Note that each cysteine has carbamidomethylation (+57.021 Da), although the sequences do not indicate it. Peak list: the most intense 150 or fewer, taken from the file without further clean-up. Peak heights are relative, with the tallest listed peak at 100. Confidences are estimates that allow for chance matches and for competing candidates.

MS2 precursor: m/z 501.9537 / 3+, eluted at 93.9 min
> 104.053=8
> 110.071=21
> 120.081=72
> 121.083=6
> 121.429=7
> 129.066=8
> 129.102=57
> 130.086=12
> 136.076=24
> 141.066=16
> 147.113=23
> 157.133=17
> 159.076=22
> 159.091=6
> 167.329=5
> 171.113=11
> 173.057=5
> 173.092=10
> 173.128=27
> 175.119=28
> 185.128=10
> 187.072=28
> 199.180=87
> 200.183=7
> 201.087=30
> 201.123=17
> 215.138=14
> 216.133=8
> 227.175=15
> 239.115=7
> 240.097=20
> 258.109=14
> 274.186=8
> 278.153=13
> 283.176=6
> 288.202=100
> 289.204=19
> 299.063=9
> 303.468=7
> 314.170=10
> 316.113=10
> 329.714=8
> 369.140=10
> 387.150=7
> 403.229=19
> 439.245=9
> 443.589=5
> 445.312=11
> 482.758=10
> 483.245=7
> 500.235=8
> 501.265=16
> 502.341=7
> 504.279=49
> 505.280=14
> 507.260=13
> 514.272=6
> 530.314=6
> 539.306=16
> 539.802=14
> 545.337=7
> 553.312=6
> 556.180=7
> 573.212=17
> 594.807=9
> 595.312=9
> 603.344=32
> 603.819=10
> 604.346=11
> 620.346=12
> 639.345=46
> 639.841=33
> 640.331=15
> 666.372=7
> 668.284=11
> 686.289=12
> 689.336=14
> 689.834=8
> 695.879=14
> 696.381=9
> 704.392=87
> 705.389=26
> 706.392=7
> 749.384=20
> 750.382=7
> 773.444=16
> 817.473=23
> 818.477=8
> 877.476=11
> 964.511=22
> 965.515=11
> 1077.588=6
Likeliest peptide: LIAELSKELGTAMK
P(correct): 0.99
Mods: none | Molecular formula: C66H118N16O21S | Precursor mass error: +1.0 ppm | Explained intensity: 31% | Bonds covered: 11 of 13 | From protein: Pyridoxal 5'-phosphate synthase subunit PdxS (pdxS, A0ABN3ZF65) | Location: 263-276 | Observed mass: 1502.839 Da | Residues the ladder does not order: G10-A12
Ion assignments: y1 at 147.113, y2 at 278.153, y5 at 507.260, y6 at 620.346, y7 at 749.384, y8 at 877.476, y8++ at 439.245, y9 at 964.511, y9++ at 482.758, y10 at 1077.588, y10++ at 539.306, y11++ at 603.819, y12++ at 639.345, y13++ at 695.879, b2 at 227.175, y1-H2O at 129.102, y1-NH3 at 130.086, y11-H2O++ at 594.807, a2 at 199.180, internal IAE at 314.170, immonium M at 104.053, a2 isotope at 200.183, y11-H2O++ isotope at 595.312, y12++ isotope at 639.841, y13++ isotope at 696.381, y7 isotope at 750.382, y9 isotope at 965.515
Looks chimeric with: GEEQEIITVTDLR, charge 3, m/z 501.59; its peaks: y1 at 175.119, b2 at 187.072, y2 at 288.202, b3 at 316.113, y3 at 403.229, y4 at 504.279, b5 at 573.212, y5 at 603.344, y6 at 704.392, y7 at 817.473

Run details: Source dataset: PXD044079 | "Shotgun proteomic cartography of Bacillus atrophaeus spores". The specimen is from Bacillus atrophaeus ATCC 9372. Sample conditions: strain: ATCC 9372; material: spores; extract: SDS-PAGE single band, trypsin digest. Digestion was done with trypsin. The instrument used was Q Exactive HF.